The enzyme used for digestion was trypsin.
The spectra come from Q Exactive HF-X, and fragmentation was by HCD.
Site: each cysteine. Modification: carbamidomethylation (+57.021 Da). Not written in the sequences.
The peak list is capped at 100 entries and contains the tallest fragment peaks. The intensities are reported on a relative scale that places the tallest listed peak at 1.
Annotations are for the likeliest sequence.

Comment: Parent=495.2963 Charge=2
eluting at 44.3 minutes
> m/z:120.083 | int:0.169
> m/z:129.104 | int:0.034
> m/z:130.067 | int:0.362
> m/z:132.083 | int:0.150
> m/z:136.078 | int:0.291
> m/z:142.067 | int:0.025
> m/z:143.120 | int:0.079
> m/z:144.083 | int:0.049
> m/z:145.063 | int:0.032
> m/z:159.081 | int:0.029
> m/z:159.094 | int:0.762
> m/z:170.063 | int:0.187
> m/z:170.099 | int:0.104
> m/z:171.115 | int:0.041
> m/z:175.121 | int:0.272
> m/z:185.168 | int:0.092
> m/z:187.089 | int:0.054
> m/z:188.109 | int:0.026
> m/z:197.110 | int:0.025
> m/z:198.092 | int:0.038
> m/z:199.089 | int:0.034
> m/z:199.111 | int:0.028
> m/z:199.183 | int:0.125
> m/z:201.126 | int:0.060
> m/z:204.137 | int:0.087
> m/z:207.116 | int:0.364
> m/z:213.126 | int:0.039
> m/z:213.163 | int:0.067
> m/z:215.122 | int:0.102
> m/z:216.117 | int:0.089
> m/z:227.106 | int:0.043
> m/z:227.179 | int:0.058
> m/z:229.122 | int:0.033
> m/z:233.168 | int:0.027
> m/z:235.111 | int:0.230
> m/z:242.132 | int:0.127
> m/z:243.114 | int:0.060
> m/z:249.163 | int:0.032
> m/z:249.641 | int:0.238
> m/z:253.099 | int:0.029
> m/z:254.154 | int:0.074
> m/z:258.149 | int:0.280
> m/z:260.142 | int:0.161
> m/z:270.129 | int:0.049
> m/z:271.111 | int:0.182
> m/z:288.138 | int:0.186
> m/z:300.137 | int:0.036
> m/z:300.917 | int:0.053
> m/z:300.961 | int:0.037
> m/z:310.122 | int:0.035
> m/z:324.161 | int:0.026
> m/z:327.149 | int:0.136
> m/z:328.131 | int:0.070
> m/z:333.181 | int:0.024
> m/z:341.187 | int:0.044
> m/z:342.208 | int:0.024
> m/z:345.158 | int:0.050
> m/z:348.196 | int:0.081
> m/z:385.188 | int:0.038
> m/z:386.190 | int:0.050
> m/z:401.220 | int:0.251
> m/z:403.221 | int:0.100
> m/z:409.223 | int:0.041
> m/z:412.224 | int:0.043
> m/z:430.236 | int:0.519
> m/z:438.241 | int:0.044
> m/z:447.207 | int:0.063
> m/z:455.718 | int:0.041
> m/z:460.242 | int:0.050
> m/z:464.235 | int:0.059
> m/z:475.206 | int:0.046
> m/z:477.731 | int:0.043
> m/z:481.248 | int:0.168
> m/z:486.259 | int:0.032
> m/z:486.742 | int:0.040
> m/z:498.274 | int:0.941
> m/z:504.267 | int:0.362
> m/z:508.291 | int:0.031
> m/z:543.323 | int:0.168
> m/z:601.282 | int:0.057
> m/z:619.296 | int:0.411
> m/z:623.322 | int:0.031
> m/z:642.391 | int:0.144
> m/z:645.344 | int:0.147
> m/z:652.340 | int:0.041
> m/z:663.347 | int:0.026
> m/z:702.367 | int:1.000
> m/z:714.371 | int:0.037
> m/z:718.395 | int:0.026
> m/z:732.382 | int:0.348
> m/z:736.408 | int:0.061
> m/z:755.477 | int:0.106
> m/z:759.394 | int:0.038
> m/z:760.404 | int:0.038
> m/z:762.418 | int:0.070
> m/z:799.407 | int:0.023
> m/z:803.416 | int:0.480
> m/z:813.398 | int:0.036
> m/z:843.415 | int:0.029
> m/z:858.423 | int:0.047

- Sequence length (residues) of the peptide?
  Number of residues: 9.

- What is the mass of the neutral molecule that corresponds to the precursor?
  The calculation (m/z − 1.00728) × 2 returns 988.578 Da.

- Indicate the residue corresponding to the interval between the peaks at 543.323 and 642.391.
  The difference is 99.068, which corresponds to valine (V), residue mass 99.068.

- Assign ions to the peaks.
  y2 204.137; y3 333.181; y4 430.236; y5 543.323; y6 642.391; y7 755.477; b2 235.111; b3 348.196; y1-H2O 129.104; y4-H2O 412.224; a2 207.116; imm Y 136.078

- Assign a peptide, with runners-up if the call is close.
  AYIVIPEGK (high, 99%)
Probable second peptide in the scan: WTGFPPER, 2+, precursor 495.25. Ions: y1 175.121; b2 288.138; b3 345.158; y3 401.220; y4 498.274; y5 645.344; y6 702.367; y7 803.416